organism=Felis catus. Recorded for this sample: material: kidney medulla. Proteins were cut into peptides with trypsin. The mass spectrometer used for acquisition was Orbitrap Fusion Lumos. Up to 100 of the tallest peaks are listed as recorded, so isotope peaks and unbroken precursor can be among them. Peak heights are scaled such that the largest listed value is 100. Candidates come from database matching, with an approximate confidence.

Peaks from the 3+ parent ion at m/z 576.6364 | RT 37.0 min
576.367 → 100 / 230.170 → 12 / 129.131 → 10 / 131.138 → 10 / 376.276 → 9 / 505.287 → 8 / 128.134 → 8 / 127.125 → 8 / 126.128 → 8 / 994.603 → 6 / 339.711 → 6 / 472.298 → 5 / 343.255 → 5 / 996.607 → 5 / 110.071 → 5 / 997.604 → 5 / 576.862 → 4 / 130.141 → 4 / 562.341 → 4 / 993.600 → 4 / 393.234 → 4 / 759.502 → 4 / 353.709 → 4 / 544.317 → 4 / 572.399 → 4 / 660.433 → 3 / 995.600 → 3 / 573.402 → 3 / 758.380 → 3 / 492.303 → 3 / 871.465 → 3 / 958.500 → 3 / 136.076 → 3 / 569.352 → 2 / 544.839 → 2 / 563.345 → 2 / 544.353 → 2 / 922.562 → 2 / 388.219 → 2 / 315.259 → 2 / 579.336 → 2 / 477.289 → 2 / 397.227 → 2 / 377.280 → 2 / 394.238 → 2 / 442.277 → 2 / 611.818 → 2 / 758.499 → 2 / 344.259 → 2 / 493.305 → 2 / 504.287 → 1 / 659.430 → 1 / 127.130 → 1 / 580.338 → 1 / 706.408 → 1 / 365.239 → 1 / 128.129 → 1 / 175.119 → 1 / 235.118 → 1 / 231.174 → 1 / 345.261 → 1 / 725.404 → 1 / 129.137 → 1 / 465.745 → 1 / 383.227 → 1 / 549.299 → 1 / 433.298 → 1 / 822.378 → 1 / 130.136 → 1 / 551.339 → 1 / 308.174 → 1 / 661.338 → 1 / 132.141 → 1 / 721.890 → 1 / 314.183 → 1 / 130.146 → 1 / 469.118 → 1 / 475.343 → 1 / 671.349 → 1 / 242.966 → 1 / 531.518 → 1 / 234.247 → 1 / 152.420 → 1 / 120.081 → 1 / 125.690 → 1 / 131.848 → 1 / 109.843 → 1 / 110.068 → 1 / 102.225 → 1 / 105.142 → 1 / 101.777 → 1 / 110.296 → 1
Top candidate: [TMT6plex]-LEPHSLSNDALM[Oxidation]R (prob. 0.99)
Modifications: a TMT 6/10/11-plex tag on the N-terminus and oxidation on M12
Molecular formula: C70[13C]4H123N20[15N]O24S
Calculated monoisotopic mass: 1726.8875 Da
Bond coverage: 8 of 12
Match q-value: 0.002
From protein: Direct IAP-binding protein with low pI (DIABLO, A0ABI8AHJ3)
Position in protein: 61-73
Order not shown by the fragments: S7-D9, A10-M12
Ion assignments:
230.170  whole tag
129.131  reporter ion
131.138  reporter ion
128.134  reporter ion
127.125  reporter ion
126.128  reporter ion
472.298  b2
343.255  b1
110.071  imm(H)
130.141  reporter ion
353.709  b4(2+)
758.380  y7-CH4SO
871.465  y8-CH4SO
958.500  y9-CH4SO
569.352  b3
388.219  b5-H2O(2+)
315.259  a1
397.227  b5(2+)
442.277  y4-CH4SO
611.818  b9(2+)
344.259  b1 iso1
127.130  reporter ion
706.408  b4
128.129  reporter ion
175.119  y1
231.174  whole tag iso1
129.137  reporter ion
822.378  y7
130.136  reporter ion
551.339  b3-H2O
132.141  reporter ion iso1
130.146  reporter ion
671.349  y6-CH4SO